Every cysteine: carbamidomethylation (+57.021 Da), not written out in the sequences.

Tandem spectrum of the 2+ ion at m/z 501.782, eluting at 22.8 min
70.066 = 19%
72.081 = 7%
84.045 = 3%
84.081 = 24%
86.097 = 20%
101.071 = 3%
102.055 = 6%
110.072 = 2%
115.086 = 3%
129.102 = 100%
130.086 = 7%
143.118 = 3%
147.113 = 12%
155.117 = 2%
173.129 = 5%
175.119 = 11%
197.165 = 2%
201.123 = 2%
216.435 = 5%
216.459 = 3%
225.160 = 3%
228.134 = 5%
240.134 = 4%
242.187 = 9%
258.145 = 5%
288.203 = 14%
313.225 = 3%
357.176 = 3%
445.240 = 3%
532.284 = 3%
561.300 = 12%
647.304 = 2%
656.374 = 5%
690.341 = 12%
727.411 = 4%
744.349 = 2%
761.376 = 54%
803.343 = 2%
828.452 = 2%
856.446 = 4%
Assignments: none made
Assignment: not identified
Measured neutral mass: 1001.549 Da

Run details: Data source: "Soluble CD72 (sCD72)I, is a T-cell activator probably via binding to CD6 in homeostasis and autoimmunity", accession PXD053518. Organism of origin: Homo sapiens. Sample details: material: activated CD4+ T cells; clinical group: healthy; extract: anti-V5 immunoprecipitation, in-gel tryptic digest. The peptides come from proteins digested with trypsin. Measured on Q Exactive HF (HCD).